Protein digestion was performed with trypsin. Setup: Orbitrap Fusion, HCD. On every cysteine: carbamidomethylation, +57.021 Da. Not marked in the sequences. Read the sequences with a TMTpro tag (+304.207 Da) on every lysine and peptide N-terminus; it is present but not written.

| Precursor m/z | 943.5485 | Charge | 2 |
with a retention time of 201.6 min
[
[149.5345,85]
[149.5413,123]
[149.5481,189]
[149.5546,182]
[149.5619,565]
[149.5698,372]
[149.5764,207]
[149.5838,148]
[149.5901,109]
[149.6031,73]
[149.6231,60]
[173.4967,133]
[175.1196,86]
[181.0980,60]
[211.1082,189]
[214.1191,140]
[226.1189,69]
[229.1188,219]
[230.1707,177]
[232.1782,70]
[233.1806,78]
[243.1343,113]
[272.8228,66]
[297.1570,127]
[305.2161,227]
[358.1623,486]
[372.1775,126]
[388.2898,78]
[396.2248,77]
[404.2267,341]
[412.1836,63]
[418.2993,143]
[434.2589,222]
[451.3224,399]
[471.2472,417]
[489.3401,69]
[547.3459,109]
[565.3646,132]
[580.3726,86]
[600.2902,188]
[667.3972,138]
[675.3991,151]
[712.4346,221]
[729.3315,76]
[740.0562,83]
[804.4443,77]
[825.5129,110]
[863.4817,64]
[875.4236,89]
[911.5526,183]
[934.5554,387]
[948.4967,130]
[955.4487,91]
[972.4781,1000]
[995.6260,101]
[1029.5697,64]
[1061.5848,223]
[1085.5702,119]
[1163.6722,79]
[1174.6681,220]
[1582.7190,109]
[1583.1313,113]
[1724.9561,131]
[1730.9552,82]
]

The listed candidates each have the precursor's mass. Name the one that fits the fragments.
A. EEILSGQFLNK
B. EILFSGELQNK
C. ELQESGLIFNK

C

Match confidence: almost certain
Peaks accounted for: 305.2161: intact tag, 434.2589: b1, 451.3224: y1, 547.3459: b2, 565.3646: y2, 675.3991: b3, 712.4346: y3, 804.4443: b4, 825.5129: y4, 948.4967: b6, 995.6260: y6, 1061.5848: b7, 1174.6681: b8